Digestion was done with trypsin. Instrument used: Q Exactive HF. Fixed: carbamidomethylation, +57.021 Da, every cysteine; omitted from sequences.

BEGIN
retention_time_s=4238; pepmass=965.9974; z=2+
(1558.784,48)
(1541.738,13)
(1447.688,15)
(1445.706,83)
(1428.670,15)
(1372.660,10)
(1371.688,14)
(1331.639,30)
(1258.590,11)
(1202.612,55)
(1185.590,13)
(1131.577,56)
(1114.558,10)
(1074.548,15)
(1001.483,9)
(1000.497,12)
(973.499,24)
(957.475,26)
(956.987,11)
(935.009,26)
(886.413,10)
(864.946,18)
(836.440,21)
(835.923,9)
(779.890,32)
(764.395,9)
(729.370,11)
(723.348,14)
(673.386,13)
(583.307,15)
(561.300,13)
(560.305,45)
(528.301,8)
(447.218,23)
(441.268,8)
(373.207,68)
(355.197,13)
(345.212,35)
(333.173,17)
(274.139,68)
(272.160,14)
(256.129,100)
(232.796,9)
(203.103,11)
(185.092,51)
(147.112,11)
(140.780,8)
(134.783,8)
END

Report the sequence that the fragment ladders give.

Neutral mass 1929.980 Da (precursor m/z 965.9974, 2+).

y ladder from the C-terminus, baseline water + proton = 19.018:
y1 147.112: +128.094 = K
y(n) 333.173: +186.061 = perhaps W, or A + D, or E + G (order unknown)
y(n) 447.218: +114.045 = N
y(n) 560.305: +113.087 = L/I
y(n) 673.386: +113.081 = L/I
y(n) 836.440: +163.054 = Y
y(n) 973.499: +137.059 = H
y(n) 1074.548: +101.049 = T
y(n) 1131.577: +57.029 = G
y(n) 1202.612: +71.035 = A
y(n) 1331.639: +129.027 = E
y(n) 1558.784: +227.145 = perhaps A + R, or K + V, or L/I + N, or Q + V (order unknown)
From the final y ion to the full peptide (MH+): 372.20 = an unassigned stretch

b-ion series, N-terminus onward, starting at 1.007 (a proton):
b2 203.103: +202.096 = perhaps A + M, or T + T (order unknown)
b3 274.139: +71.036 = A
b4 373.207: +99.068 = V
b(n) 729.370: +356.163 = an unassigned stretch
b(n) 1258.590: +529.220 = an unassigned stretch
b(n) 1371.688: +113.098 = L/I

Combined: <202.096>AV<227.145>EAGTHYLLN<186.061>K. These steps give only the mass of each gap. L = Leu or Ile.

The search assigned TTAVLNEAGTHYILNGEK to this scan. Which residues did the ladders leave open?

TT accounts for the 202.096 gap (calc. 202.095).
LN accounts for the 227.145 gap (calc. 227.127).
GE accounts for the 186.061 gap (calc. 186.064).
Peptide mass: 1929.980 Da (calculated).

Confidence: 99%
Fragment matches:
b(3)-H2O: 256.13
y(13): 1445.71
b(3): 274.14
b(4): 373.21
y(10): 1131.58
y(11): 1202.61
b(2)-H2O: 185.09
y(14): 1558.78
y(5): 560.31
a(4): 345.21
y(14)++: 779.89
y(12): 1331.64
precursor-NH3++: 957.48
y(8): 973.50
y(4): 447.22
y(7): 836.44
y(16)++: 864.95
y(3): 333.17
y(9): 1074.55
y(13)-NH3: 1428.67
b(6)-NH3: 583.31
int(TAV): 272.16
b(13): 1371.69
y(13)++: 723.35
y(6): 673.39
y(14)-NH3: 1541.74
y(11)-NH3: 1185.59
b(4)-H2O: 355.20
b(7): 729.37
precursor-H2O++: 956.99
y(1): 147.11
b(12): 1258.59
b(2): 203.10
y(10)-NH3: 1114.56